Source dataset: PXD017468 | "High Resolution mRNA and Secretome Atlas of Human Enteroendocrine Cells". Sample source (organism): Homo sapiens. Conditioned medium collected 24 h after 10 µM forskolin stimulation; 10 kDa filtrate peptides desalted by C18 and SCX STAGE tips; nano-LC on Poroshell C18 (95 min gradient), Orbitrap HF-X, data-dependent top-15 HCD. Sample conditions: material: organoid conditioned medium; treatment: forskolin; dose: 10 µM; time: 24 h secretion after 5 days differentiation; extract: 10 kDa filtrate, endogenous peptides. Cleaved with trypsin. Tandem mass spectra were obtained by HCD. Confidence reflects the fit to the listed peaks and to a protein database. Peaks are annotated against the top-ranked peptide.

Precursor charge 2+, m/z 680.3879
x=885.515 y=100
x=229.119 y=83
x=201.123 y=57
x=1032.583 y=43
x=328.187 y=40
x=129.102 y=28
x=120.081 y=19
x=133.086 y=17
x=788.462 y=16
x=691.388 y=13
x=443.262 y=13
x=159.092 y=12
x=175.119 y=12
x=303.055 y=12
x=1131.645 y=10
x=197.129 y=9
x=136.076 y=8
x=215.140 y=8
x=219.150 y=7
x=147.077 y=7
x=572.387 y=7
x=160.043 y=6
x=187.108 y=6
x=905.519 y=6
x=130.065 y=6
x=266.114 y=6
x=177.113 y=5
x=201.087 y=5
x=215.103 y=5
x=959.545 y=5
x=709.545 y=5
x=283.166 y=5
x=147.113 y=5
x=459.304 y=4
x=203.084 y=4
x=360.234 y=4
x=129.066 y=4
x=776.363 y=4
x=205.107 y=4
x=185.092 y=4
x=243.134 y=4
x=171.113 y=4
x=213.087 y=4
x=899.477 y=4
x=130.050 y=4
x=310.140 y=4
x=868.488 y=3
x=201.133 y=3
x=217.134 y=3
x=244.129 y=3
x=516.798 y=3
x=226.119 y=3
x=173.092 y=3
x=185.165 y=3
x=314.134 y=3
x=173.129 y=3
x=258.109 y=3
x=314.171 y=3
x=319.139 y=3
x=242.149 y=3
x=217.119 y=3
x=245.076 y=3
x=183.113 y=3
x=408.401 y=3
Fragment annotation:
| m/z | ion |
|---|---|
| 175.119 | y(1) +R |
| 360.234 | y(3) +GK |
| 459.304 | y(4) +V |
| 572.387 | y(5) +I |
| 788.462 | y(7) +SE |
| 885.515 | y(8) +P |
| 443.262 | y(8)(2+) |
| 1032.583 | y(9) +F |
| 516.798 | y(9)(2+) |
| 1131.645 | y(10) +V |
| 229.119 | b(2) +DL |
| 328.187 | b(3) +V |
| 868.488 | y(8)-17 |
| 201.123 | a(2) |
| 185.092 | internal PS |
| 215.140 | internal EI-28 |
| 243.134 | internal EI |
| 314.134 | internal PSE |
| 120.081 | F immonium |
ID: DLVFPSEIVGKR, 0.99
Mods: none; Formula: C62H102N16O18; Theoretical neutral mass: 1358.7558 Da; Mass error: +4.0 ppm; Cleavages seen: 8 of 11; Protein: Small ribosomal subunit protein eS7 (RPS7, P62081); Observed mass: 1358.761 Da; Order not shown by the fragments: D1-L2, S6-E7, G10-K11